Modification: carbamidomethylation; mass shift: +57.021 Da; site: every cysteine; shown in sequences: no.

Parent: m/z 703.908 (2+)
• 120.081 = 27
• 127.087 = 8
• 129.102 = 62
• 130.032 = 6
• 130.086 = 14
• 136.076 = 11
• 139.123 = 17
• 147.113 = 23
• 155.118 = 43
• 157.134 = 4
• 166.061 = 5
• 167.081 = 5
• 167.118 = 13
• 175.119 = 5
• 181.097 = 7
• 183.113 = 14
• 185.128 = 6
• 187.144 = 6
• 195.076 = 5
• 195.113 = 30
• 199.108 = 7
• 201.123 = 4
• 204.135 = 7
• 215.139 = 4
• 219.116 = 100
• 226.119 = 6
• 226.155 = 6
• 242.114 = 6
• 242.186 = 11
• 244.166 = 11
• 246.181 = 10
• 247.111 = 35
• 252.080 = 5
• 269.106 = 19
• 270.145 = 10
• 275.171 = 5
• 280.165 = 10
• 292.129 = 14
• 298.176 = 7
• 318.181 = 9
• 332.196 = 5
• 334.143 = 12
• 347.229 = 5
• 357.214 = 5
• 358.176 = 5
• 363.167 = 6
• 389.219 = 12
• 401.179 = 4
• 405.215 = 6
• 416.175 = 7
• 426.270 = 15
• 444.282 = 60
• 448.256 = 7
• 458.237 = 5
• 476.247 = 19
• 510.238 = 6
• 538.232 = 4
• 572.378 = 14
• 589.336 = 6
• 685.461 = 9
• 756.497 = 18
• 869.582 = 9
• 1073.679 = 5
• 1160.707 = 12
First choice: M[+15.9949]VSGFIALKPTVK [almost certain]
Mods: oxidation on M1 | Calculated mass: 1405.8003 Da | Intensity explained: 67% | Cleavages seen: 10 of 12 | Order not fixed by the main ion series: M1-V2, G4-F5
What each peak is:
• 120.081 = 27 [immonium F]
• 127.087 = 8 [?]
• 129.102 = 62 [y1-H2O]
• 130.032 = 6 [?]
• 130.086 = 14 [y1-NH3]
• 136.076 = 11 [?]
• 139.123 = 17 [?]
• 147.113 = 23 [y1]
• 155.118 = 43 [?]
• 157.134 = 4 [internal IA-CO]
• 166.061 = 5 [?]
• 167.081 = 5 [?]
• 167.118 = 13 [?]
• 175.119 = 5 [?]
• 181.097 = 7 [internal PT-H2O]
• 183.113 = 14 [b2-CH4SO]
• 185.128 = 6 [internal IA]
• 187.144 = 6 [?]
• 195.076 = 5 [?]
• 195.113 = 30 [?]
• 199.108 = 7 [internal PT]
• 201.123 = 4 [internal TV]
• 204.135 = 7 [?]
• 215.139 = 4 [?]
• 219.116 = 100 [a2]
• 226.119 = 6 [?]
• 226.155 = 6 [internal KP]
• 242.114 = 6 [?]
• 242.186 = 11 [internal LK]
• 244.166 = 11 [?]
• 246.181 = 10 [y2]
• 247.111 = 35 [b2]
• 252.080 = 5 [?]
• 269.106 = 19 [?]
• 270.145 = 10 [b3-CH4SO]
• 275.171 = 5 [?]
• 280.165 = 10 [internal PTV-H2O]
• 292.129 = 14 [internal SGF]
• 298.176 = 7 [internal PTV]
• 318.181 = 9 [internal GFI]
• 332.196 = 5 [internal FIA]
• 334.143 = 12 [b3]
• 347.229 = 5 [y3]
• 357.214 = 5 [?]
• 358.176 = 5 [?]
• 363.167 = 6 [?]
• 389.219 = 12 [internal GFIA]
• 401.179 = 4 [?]
• 405.215 = 6 [internal SGFI]
• 416.175 = 7 [?]
• 426.270 = 15 [y4-H2O]
• 444.282 = 60 [y4]
• 448.256 = 7 [?]
• 458.237 = 5 [?]
• 476.247 = 19 [?]
• 510.238 = 6 [a5]
• 538.232 = 4 [b5]
• 572.378 = 14 [y5]
• 589.336 = 6 [?]
• 685.461 = 9 [y6]
• 756.497 = 18 [y7]
• 869.582 = 9 [y8]
• 1073.679 = 5 [y10]
• 1160.707 = 12 [y11]

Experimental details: Protease: trypsin. The peptides were measured on Q Exactive.